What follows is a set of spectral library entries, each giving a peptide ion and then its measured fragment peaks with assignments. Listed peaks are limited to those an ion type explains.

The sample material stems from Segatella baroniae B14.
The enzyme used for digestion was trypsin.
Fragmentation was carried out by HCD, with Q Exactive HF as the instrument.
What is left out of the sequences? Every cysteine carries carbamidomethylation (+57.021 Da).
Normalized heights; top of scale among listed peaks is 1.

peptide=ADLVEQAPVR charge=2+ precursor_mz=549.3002
84.045,0.09 E-H2O immonium
86.097,0.98 L/I immonium
101.071,0.10 Q immonium
159.077,0.06 a2+
175.119,0.18 y1+
185.165,0.16 int(LV-CO)
187.071,0.12 b2+
201.123,0.08 int(DL-CO)
213.160,0.06 int(LV)
229.118,0.09 int(DL)
272.161,0.06 a3+
300.155,0.45 b3+
354.213,0.10 y3-NH3+
371.238,0.22 y3+
442.277,0.23 y4+
570.336,0.37 y5+
681.370,0.08 y6-H2O+
682.359,0.05 y6-NH3+
699.378,1.00 y6+
798.447,0.45 y7+
911.529,0.07 y8+
Chance of being right: 99%

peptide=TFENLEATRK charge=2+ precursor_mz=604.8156
84.045,0.07 E-H2O immonium
84.081,0.14 K-NH3 immonium
86.097,0.15 L/I immonium
120.081,0.12 F immonium
129.102,0.19 y1-H2O+
130.087,0.08 y1-NH3+
147.113,0.15 y1+
221.129,1.00 a2+
249.123,0.33 b2+
378.167,0.07 b3+
471.754,0.07 y8-H2O++
475.300,0.20 y4+
480.759,0.09 y8++
554.294,0.09 y9++
717.424,0.18 y6+
814.440,0.08 y7-NH3+
831.469,0.30 y7+
943.490,0.08 y8-NH3+
960.512,0.40 y8+
Chance of being right: 99%

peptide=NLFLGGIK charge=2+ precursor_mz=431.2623
84.081,0.10 K-NH3 immonium
86.097,1.00 L/I immonium
87.056,0.07 a1+
120.081,0.29 F immonium
129.102,0.18 y1-H2O+
130.086,0.10 y1-NH3+
147.113,0.19 y1+
200.139,0.66 a2+
228.134,0.12 b2+
374.239,0.25 y4+
375.200,0.10 b3+
487.321,0.27 y5+
634.391,0.37 y6+
Chance of being right: 99%

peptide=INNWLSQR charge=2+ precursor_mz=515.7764
86.097,1.00 L/I immonium
87.056,0.05 N immonium
159.092,0.07 W immonium
175.119,0.13 y1+
200.140,0.05 a2+
211.108,0.10 b2-NH3+
228.135,0.24 b2+
229.094,0.07 int(NN)
273.135,0.06 int(NW-CO)
301.130,0.03 int(NW)
303.178,0.05 y2+
325.151,0.04 b3-NH3+
342.180,0.06 b3+
373.184,0.04 y3-NH3+
390.210,0.40 y3+
415.172,0.04 int(NNW)
450.719,0.05 y7-NH3++
503.294,0.47 y4+
507.264,0.04 precursor-NH3++
689.375,0.28 y5+
786.391,0.06 y6-NH3+
803.417,0.39 y6+
900.434,0.08 y7-NH3+
917.459,0.21 y7+
Chance of being right: 99%